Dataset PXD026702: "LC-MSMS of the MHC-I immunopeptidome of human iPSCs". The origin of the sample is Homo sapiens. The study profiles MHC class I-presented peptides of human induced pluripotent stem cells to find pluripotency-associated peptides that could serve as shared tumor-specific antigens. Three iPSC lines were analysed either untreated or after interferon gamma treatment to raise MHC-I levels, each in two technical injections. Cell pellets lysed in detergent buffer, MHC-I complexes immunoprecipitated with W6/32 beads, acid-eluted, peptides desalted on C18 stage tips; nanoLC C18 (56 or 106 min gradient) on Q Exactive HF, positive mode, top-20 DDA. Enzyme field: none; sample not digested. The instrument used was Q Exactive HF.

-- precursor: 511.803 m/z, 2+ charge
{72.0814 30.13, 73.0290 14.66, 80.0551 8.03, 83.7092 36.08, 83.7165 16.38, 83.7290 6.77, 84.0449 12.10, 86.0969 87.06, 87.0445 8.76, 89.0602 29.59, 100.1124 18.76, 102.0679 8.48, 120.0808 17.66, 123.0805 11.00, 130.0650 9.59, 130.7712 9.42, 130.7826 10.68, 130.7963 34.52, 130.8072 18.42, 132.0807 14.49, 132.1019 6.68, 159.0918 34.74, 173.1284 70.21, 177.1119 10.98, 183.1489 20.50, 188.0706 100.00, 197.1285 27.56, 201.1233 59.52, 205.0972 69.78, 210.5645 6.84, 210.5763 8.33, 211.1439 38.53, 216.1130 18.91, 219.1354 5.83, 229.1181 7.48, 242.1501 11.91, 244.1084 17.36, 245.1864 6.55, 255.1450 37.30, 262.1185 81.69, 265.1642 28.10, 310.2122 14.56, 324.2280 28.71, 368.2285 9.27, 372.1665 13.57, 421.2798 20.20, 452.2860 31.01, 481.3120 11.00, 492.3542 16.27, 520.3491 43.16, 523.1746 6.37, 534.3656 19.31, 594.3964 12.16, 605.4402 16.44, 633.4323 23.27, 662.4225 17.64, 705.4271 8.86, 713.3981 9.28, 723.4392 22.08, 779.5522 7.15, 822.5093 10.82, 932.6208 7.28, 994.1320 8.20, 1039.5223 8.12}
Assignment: VPLPLLQGW, high, 99%
Modified residues: none; Elemental formula: C51H79N11O11; Explained intensity: 43%; Backbone bonds with an ion: 6 of 8; Protein: Protein MAL2 (MAL2, Q969L2); Protein's organism: Homo sapiens; Stretches of unproven order: V1-P2, P4-L5
Fragment assignments: 72.0814 [V immonium], 84.0449 [Q-NH3 immonium], 86.0969 [L/I immonium], 159.0918 [W immonium], 197.1285 [b2+], 205.0972 [y1+], 244.1084 [y2-H2O+], 262.1185 [y2+], 310.2122 [b3+], 324.2280 [internal-LPL], 372.1665 [y3-H2O+], 421.2798 [internal-PLPL], 452.2860 [internal-PLLQ], 492.3542 [a5+], 520.3491 [b5+], 534.3656 [internal-PLPLL], 605.4402 [a6+], 633.4323 [b6+], 662.4225 [internal-PLPLLQ], 713.3981 [y6+]
Likely interfering peptide: SLVEIILHV/2 at m/z 511.82, with 201.1233 [b2+], 255.1450 [y2+], 368.2285 [y3+], 481.3120 [y4+], 594.3964 [y5+], 723.4392 [y6+], 822.5093 [y7+]